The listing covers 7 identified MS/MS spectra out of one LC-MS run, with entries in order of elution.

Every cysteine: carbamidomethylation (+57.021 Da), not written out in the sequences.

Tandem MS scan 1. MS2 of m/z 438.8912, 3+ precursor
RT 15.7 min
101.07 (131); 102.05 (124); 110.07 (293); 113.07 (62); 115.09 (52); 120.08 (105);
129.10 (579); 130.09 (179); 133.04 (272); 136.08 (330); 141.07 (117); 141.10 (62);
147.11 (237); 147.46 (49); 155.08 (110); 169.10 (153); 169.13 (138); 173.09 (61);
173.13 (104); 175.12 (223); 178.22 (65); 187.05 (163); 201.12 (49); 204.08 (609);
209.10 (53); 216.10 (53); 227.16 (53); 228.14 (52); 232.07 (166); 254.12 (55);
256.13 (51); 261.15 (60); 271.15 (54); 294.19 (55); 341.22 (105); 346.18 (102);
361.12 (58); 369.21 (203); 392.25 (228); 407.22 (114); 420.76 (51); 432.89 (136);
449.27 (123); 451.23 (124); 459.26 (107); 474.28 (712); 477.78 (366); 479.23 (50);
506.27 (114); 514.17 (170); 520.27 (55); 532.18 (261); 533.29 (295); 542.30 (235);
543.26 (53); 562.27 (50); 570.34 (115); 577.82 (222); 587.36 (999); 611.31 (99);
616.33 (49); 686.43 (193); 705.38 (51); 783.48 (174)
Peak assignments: 147.11 (y(1) +K), 261.15 (y(2) +N), 474.28 (y(4) +GR), 587.36 (y(5) +L), 294.19 (y(5)²⁺), 686.43 (y(6) +V), 783.48 (y(7) +P), 392.25 (y(7)²⁺), 420.76 (y(8)²⁺ +G), 449.27 (y(9)²⁺ +G), 477.78 (y(10)²⁺ +G), 542.30 (y(11)²⁺ +E), 577.82 (y(12)²⁺ +A), 232.07 (b(2) +CA), 361.12 (b(3) +E), 532.18 (b(6) +GGG), 129.10 (y(1)-H2O), 130.09 (y(1)-NH3), 570.34 (y(5)-NH3), 533.29 (y(11)-H2O²⁺), 514.17 (b(6)-H2O), 133.04 (a(1)), 204.08 (a(2)), 432.89 (precursor-H2O³⁺), 155.08 (internal GP), 271.15 (internal RN), 102.05 (imm E)
Best hit: CAEGGGPVLGRNK
Conf.: 99%

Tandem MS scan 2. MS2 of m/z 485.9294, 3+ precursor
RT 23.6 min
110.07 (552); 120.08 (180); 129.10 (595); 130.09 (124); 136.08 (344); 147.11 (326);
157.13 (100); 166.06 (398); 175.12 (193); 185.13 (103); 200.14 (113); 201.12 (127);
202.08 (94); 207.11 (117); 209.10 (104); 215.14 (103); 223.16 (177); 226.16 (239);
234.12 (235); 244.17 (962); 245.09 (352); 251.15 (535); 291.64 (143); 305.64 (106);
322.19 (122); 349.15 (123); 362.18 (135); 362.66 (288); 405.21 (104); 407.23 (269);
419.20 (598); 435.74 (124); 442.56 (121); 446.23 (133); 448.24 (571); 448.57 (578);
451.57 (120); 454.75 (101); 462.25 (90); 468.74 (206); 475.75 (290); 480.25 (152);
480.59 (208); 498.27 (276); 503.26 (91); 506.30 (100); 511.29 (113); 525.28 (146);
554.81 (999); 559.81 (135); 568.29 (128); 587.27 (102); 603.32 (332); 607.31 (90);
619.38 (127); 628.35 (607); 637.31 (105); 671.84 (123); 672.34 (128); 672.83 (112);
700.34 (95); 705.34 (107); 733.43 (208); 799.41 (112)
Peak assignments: 147.11 (y(1) +K), 244.17 (y(2) +P), 407.23 (y(3) +Y), 506.30 (y(4) +V), 619.38 (y(5) +L), 733.43 (y(6) +N), 435.74 (y(7)²⁺ +H), 603.32 (y(10)²⁺ +AYT), 671.84 (y(11)²⁺ +H), 448.24 (y(11)³⁺), 251.15 (b(2) +IH), 322.19 (b(3) +A), 362.18 (b(6)²⁺ +YTH), 419.20 (b(7)²⁺ +N), 475.75 (b(8)²⁺ +L), 525.28 (b(9)²⁺ +V), 129.10 (y(1)-H2O), 130.09 (y(1)-NH3), 226.16 (y(2)-H2O), 234.12 (b(4)-H2O²⁺), 568.29 (b(5)-H2O), 705.34 (b(6)-H2O), 223.16 (a(2)), 480.25 (precursor-NH3³⁺), 209.10 (internal HA), 110.07 (imm H), 136.08 (imm Y), 448.57 (y(11)³⁺ iso1), 480.59 (precursor-NH3³⁺ iso1), 672.34 (y(11)²⁺ iso1)
Best hit: IHAYTHNLVYPK
Conf.: 99%

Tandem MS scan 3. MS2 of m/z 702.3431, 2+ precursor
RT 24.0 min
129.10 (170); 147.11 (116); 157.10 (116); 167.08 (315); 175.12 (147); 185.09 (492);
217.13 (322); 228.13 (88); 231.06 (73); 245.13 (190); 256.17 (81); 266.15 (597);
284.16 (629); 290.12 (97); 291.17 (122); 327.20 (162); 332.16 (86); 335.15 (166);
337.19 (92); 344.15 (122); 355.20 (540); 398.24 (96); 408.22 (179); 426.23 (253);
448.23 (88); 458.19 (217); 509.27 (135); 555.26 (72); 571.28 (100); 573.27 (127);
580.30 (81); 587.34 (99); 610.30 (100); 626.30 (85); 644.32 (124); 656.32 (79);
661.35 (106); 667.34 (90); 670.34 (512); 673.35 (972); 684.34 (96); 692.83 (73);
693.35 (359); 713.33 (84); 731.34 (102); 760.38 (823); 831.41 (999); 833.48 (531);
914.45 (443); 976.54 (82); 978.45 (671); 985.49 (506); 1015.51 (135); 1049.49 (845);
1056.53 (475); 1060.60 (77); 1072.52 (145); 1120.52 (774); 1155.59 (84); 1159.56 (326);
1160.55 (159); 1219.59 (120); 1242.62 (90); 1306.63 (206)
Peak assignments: 175.12 (y(1) +R), 335.15 (y(2) +C), 448.23 (y(3) +L), 673.35 (y(5) +PQ), 760.38 (y(6) +S), 831.41 (y(7) +A), 978.45 (y(8) +M[+15.9949]), 1049.49 (y(9) +A), 1120.52 (y(10) +A), 1219.59 (y(11) +V), 610.30 (y(11)²⁺), 1306.63 (y(12) +S), 185.09 (b(2) +PS), 284.16 (b(3) +V), 355.20 (b(4) +A), 426.23 (b(5) +A), 573.27 (b(6) +M[+15.9949]), 644.32 (b(7) +A), 731.34 (b(8) +S), 656.32 (y(5)-NH3), 914.45 (y(8)-CH4SO), 985.49 (y(9)-CH4SO), 1056.53 (y(10)-CH4SO), 1155.59 (y(11)-CH4SO), 1242.62 (y(12)-CH4SO), 167.08 (b(2)-H2O), 266.15 (b(3)-H2O), 337.19 (b(4)-H2O), 408.22 (b(5)-H2O), 509.27 (b(6)-CH4SO), 555.26 (b(6)-H2O), 626.30 (b(7)-H2O), 667.34 (b(8)-CH4SO), 713.33 (b(8)-H2O), 157.10 (a(2)), 256.17 (a(3)), 327.20 (a(4)), 398.24 (a(5)), 670.34 (precursor-CH4SO²⁺), 693.35 (precursor-H2O²⁺), 290.12 (internal AAM[+15.9949])
Best hit: PSVAAM[+15.9949]ASPQLCR
Conf.: 99%

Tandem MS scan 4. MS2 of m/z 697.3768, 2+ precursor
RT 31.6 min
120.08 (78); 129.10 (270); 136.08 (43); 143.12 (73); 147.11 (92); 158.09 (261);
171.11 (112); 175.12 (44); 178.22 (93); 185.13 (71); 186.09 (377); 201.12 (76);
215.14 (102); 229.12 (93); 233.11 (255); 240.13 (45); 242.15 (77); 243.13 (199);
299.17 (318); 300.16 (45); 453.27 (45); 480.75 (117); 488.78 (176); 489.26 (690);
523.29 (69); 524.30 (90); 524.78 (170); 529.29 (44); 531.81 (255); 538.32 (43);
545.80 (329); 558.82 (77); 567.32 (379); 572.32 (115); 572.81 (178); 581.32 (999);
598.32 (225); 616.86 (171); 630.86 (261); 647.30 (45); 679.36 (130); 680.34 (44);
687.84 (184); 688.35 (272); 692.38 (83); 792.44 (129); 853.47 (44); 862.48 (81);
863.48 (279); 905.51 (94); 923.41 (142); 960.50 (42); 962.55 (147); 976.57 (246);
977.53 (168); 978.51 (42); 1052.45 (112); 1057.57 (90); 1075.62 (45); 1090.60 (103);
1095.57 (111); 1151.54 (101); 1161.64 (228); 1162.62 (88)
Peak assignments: 233.11 (y(2) +VD), 1095.57 (y(10)), 186.09 (b(2) +NA), 299.17 (b(3) +L), 692.38 (b(6) +KQH), 489.26 (b(9)²⁺ +GLD), 1090.60 (b(10) +L), 545.80 (b(10)²⁺), 1161.64 (b(11) +A), 581.32 (b(11)²⁺), 630.86 (b(12)²⁺ +V), 572.32 (b(11)-H2O²⁺), 572.81 (b(11)-NH3²⁺), 158.09 (a(2)), 143.12 (internal GL-CO), 171.11 (internal GL), 185.13 (internal AL), 201.12 (internal LD-CO), 229.12 (internal LD), 300.16 (internal DLA), 1162.62 (b(11) iso1)
Best hit: NALKQHGLDLAVD
Conf.: 99%

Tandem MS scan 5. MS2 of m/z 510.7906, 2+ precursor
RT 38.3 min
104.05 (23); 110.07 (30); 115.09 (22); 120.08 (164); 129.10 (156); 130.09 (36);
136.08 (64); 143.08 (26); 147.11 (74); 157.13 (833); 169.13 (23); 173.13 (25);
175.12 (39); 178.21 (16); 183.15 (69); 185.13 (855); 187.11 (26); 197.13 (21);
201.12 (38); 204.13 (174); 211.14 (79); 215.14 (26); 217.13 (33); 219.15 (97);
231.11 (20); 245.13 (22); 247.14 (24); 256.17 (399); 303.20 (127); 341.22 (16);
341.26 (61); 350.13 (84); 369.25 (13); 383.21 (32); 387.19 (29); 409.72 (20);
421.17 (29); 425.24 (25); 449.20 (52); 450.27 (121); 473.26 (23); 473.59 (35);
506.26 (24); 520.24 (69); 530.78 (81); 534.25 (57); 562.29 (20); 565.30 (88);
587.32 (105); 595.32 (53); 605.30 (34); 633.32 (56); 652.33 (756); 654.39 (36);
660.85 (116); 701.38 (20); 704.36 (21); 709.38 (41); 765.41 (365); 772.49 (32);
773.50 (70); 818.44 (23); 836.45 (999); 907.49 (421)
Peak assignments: 147.11 (y(1) +K), 204.13 (y(2) +G), 303.20 (y(3) +V), 450.27 (y(4) +F), 565.30 (y(5) +D), 652.33 (y(6) +S), 765.41 (y(7) +I), 383.21 (y(7)²⁺), 836.45 (y(8) +A), 907.49 (y(9) +A), 185.13 (b(2) +LA), 256.17 (b(3) +A), 369.25 (b(4) +I), 129.10 (y(1)-H2O), 130.09 (y(1)-NH3), 187.11 (y(2)-NH3), 818.44 (y(8)-H2O), 409.72 (y(8)-H2O²⁺), 157.13 (a(2)), 341.26 (a(4)), 115.09 (internal AA-CO), 143.08 (internal AA), 173.13 (internal IS-CO), 201.12 (internal IS), 219.15 (internal FV-CO), 247.14 (internal FV), 350.13 (internal SDF), 387.19 (internal AISD), 449.20 (internal SDFV), 120.08 (imm F)
Best hit: LAAISDFVGK
Conf.: 99%

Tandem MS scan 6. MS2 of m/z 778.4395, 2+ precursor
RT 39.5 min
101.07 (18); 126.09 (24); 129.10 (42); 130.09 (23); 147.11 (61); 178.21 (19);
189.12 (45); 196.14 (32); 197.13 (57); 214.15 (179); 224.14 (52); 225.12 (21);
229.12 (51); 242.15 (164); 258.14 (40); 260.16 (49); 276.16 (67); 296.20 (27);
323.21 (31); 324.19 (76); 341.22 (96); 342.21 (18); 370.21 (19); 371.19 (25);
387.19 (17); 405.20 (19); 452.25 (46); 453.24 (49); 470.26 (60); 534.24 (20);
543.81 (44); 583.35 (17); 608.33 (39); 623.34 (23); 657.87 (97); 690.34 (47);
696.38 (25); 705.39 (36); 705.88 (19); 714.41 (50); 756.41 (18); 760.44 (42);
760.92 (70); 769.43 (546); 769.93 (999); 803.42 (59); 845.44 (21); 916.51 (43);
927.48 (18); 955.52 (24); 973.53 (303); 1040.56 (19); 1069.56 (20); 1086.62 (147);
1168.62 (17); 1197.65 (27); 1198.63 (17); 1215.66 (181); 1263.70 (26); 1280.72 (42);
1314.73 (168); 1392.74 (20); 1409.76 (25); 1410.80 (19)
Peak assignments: 147.11 (y(1) +K), 276.16 (y(2) +E), 405.20 (y(3) +E), 534.24 (y(4) +E), 690.34 (y(5) +R), 803.42 (y(6) +L), 916.51 (y(7) +L), 973.53 (y(8) +G), 1086.62 (y(9) +L), 543.81 (y(9)²⁺), 1215.66 (y(10) +E), 608.33 (y(10)²⁺), 1314.73 (y(11) +V), 657.87 (y(11)²⁺), 714.41 (y(12)²⁺ +L), 242.15 (b(2) +QL), 341.22 (b(3) +V), 470.26 (b(4) +E), 583.35 (b(5) +L), 1280.72 (b(11)), 1409.76 (b(12) +E), 705.39 (b(12)²⁺), 129.10 (y(1)-H2O), 130.09 (y(1)-NH3), 258.14 (y(2)-H2O), 387.19 (y(3)-H2O), 955.52 (y(8)-H2O), 1197.65 (y(10)-H2O), 1198.63 (y(10)-NH3), 224.14 (b(2)-H2O), 225.12 (b(2)-NH3), 323.21 (b(3)-H2O), 324.19 (b(3)-NH3), 452.25 (b(4)-H2O), 453.24 (b(4)-NH3), 623.34 (b(6)-NH3), 1263.70 (b(11)-NH3), 1392.74 (b(12)-NH3), 696.38 (b(12)-H2O²⁺), 101.07 (a(1)), 214.15 (a(2)), 769.43 (precursor-H2O²⁺), 769.93 (precursor-NH3²⁺), 229.12 (internal VE), 342.21 (internal LVE), 705.88 (b(12)²⁺ iso1)
Best hit: QLVELGLLREEEK
Conf.: 99%

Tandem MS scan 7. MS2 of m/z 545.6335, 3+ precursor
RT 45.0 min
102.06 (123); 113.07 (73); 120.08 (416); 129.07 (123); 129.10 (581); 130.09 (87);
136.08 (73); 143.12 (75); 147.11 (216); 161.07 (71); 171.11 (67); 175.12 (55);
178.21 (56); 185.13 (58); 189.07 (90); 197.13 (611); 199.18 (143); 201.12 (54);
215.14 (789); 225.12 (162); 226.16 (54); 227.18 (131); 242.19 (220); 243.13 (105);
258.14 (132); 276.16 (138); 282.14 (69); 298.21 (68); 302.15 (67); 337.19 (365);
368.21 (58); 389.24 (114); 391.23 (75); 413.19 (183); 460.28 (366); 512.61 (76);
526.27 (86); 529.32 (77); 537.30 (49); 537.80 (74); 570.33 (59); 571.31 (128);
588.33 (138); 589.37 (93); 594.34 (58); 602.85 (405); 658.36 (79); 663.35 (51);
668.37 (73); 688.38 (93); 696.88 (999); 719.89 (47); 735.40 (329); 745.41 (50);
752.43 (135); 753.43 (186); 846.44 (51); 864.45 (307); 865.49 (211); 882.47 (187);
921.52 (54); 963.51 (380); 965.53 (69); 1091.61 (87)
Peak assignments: 147.11 (y(1) +K), 276.16 (y(2) +E), 389.24 (y(3) +L), 460.28 (y(4) +A), 588.33 (y(5) +Q), 735.40 (y(6) +F), 368.21 (y(6)²⁺), 864.45 (y(7) +E), 963.51 (y(8) +V), 1091.61 (y(9) +K), 602.85 (y(10)²⁺ +L), 668.37 (y(11)²⁺ +M), 696.88 (y(12)²⁺ +G), 753.43 (y(13)²⁺ +I), 243.13 (b(2) +EI), 129.10 (y(1)-H2O), 130.09 (y(1)-NH3), 258.14 (y(2)-H2O), 570.33 (y(5)-H2O), 571.31 (y(5)-NH3), 846.44 (y(7)-H2O), 537.30 (y(9)-H2O²⁺), 537.80 (y(9)-NH3²⁺), 594.34 (y(10)-NH3²⁺), 688.38 (y(12)-NH3²⁺), 225.12 (b(2)-H2O), 282.14 (b(3)-H2O), 413.19 (b(4)-H2O), 526.27 (b(5)-H2O), 882.47 (b(8)-H2O), 102.06 (a(1)), 215.14 (a(2)), 143.12 (internal IG-CO), 161.07 (internal GM-CO), 171.11 (internal IG), 185.13 (internal AL), 189.07 (internal GM), 242.19 (internal LK), 302.15 (internal IGM), 120.08 (imm F)
Best hit: EIGMLKVEFQALEK
Conf.: 99%

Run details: Sample conditions: run type: standard; material: synthetic tryptic peptide pool. Mass spectrometer: Orbitrap Fusion ETD. Fragmentation method: HCD. Origin: chemical peptide synthesis.